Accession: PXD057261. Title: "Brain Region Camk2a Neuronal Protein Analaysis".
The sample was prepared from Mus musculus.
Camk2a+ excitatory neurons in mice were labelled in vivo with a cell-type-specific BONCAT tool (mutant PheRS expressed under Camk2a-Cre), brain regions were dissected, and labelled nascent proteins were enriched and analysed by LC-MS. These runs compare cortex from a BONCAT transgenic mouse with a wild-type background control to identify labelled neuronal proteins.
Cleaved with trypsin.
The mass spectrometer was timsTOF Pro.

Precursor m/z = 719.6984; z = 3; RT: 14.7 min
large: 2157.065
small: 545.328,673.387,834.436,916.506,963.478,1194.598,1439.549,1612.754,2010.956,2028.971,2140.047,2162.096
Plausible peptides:
- KGGFTLTEEYDDKQPLTSK (probable)
Mods: none
Calculated monoisotopic mass: 2156.0637 Da
Source protein: J domain-containing protein (Slc8a1, Q8BXB3)
Location: 527-545
Protein's organism: Mus musculus
Precursor neutral mass: 2156.073 Da
Fragment ions:
- 545.328: y5+
- 673.387: y6+
- 916.506: y8+
- 1194.598: y10+
- 2028.971: y18+
- 834.436: b8+
- 963.478: b9+
- 1612.754: b14+
- 2010.956: b18+
- 2157.065: parent+